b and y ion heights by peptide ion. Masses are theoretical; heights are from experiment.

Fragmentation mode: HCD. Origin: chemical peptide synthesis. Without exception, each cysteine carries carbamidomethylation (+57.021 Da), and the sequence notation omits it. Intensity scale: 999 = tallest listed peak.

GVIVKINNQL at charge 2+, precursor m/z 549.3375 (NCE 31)
132.1019|350 [y1]
157.0972|539 [b2]
270.1812|889 [b3]
369.2496|330 [b4]
374.2034|170 [y3]
729.4254|579 [y6]
828.4938|999 [y7]
838.5145|460 [b8]
941.5778|400 [y8]

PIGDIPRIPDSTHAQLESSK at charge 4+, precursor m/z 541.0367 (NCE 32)
147.1128|103 [y1]
211.1441|161 [b2]
234.1448|69 [y2]
268.1656|23 [b3]
321.1768|138 [y3]
383.1925|69 [b4]
431.7609|11 [b8 2+]
450.2327|207 [y8 2+]
467.2491|23 [b13 3+]
490.9282|23 [b14 3+]
496.2766|23 [b5]
500.7565|11 [y9 2+]
533.6144|69 [b15 3+]
537.8007|34 [b10 2+]
544.2725|138 [y10 2+]
555.9567|46 [y15 3+]
563.3035|103 [y5]
571.3090|23 [b16 3+]
581.3168|69 [b11 2+]
593.6514|253 [y16 3+]
614.3232|23 [b17 3+]
631.8406|57 [b12 2+]
631.9937|23 [y17 3+]
643.3339|11 [b18 3+]
650.3124|57 [y12 2+]
651.0009|999 [y18 3+]
688.6955|436 [y19 3+]
691.3621|126 [y6]
700.3701|23 [b13 2+]
706.8544|11 [y13 2+]
735.8886|23 [b14 2+]
762.3992|287 [y7]
833.4314|115 [y15 2+]
889.9734|23 [y16 2+]
899.4581|46 [y8]
947.4869|23 [y17 2+]
975.9976|57 [y18 2+]

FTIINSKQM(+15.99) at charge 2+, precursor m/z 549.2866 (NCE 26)
166.0532|100 [y1]
249.1234|440 [b2]
294.1118|70 [y2]
362.2074|170 [b3]
368.6866|30 [y6 2+]
422.2068|100 [y3]
425.2286|170 [y7 2+]
475.2915|90 [b4]
475.7524|50 [y8 2+]
509.2388|250 [y4]
589.3344|20 [b5]
623.2817|999 [y5]
676.3665|10 [b6]
736.3658|989 [y6]
804.4614|10 [b7]
849.4499|609 [y7]
932.5200|70 [b8]
950.4976|110 [y8]

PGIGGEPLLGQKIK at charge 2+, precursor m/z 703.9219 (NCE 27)
147.1128|70 [y1]
155.0815|320 [b2]
260.1969|110 [y2]
268.1656|220 [b3]
325.1870|110 [b4]
382.2085|40 [b5]
388.2918|60 [y3]
511.2511|599 [b6]
516.3504|20 [y4]
570.3428|120 [y11 2+]
573.3719|200 [y5]
608.3038|20 [b7]
626.8848|240 [y12 2+]
630.8691|350 [b13 2+]
655.3956|250 [y13 2+]
721.3879|110 [b8]
834.4720|140 [b9]
891.4935|40 [b10]
896.5928|999 [y8]
1019.5520|110 [b11]
1025.6354|70 [y9]
1082.6569|150 [y10]
1139.6783|460 [y11]
1147.6470|70 [b12]
1252.7623|50 [y12]
1260.7311|30 [b13]
1309.7838|80 [y13]

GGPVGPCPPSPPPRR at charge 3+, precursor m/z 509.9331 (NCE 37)
115.0502|10 [b2]
175.1190|290 [y1]
212.1030|210 [b3]
311.1714|40 [b4]
311.6928|60 [y5 2+]
355.2088|30 [y6 2+]
368.1928|30 [b5]
403.7352|120 [y7 2+]
452.2616|639 [y8 2+]
525.3256|40 [y4]
532.2769|90 [y9 2+]
580.8033|290 [y10 2+]
609.3140|999 [y11 2+]
622.3784|120 [y5]
658.8483|260 [y12 2+]
707.3746|20 [y13 2+]
709.4104|40 [y6]
806.4631|110 [y7]
903.5159|160 [y8]
906.4138|10 [b10]

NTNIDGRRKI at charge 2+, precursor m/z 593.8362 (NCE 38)
132.1019|80 [y1]
216.0979|629 [b2]
260.1969|90 [y2]
315.2139|999 [y5 2+]
330.1408|120 [b3]
372.7274|60 [y6 2+]
416.2980|90 [y3]
429.2694|50 [y7 2+]
443.2249|60 [b4]
464.2414|170 [b8 2+]
486.2909|70 [y8 2+]
528.2889|879 [b9 2+]
536.8147|170 [y9 2+]
558.2518|50 [b5]
629.4205|290 [y5]
744.4475|50 [y6]

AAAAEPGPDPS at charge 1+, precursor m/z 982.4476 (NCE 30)
143.0815|10 [b2]
203.1026|110 [y2]
214.1186|30 [b3]
285.1557|30 [b4]
414.1983|30 [b5]
415.1823|70 [y4]
472.2038|60 [y5]
568.2725|20 [b7]
569.2566|999 [y6]
698.2991|40 [y7]

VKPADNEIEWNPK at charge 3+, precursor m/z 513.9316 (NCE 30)
147.1128|50 [y1]
228.1707|140 [b2]
244.1656|470 [y2]
358.2085|150 [y3]
377.6901|60 [b7 2+]
393.7109|40 [y6 2+]
511.2875|20 [b5]
544.2878|370 [y4]
625.3304|60 [b6]
656.8120|140 [y11 2+]
673.3304|999 [y5]
720.8595|50 [y12 2+]
754.3730|430 [b7]
786.4145|360 [y6]
867.4570|10 [b8]
915.4570|40 [y7]
1144.5270|30 [y9]
1215.5641|20 [y10]

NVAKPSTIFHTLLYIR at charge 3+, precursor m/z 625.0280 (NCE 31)
175.1190|130 [y1]
214.1186|390 [b2]
285.1557|170 [b3]
288.2030|30 [y2]
406.2372|30 [b8 2+]
413.2507|10 [b4]
451.2664|90 [y3]
458.2742|150 [y7 2+]
531.8083|80 [y8 2+]
548.3009|50 [b10 2+]
564.3504|150 [y4]
588.3504|10 [y9 2+]
598.8248|50 [b11 2+]
638.8743|50 [y10 2+]
655.3668|20 [b12 2+]
677.4344|210 [y5]
682.3903|70 [y11 2+]
698.3832|50 [b7]
711.9088|30 [b13 2+]
730.9166|999 [y12 2+]
778.4822|490 [y6]
793.4405|90 [b14 2+]
794.9641|220 [y13 2+]
811.4672|110 [b8]
830.4827|240 [y14 2+]
915.5411|310 [y7]
958.5356|80 [b9]
1062.6095|230 [y8]
1175.6935|40 [y9]
1276.7412|30 [y10]
1363.7732|30 [y11]
1460.8260|60 [y12]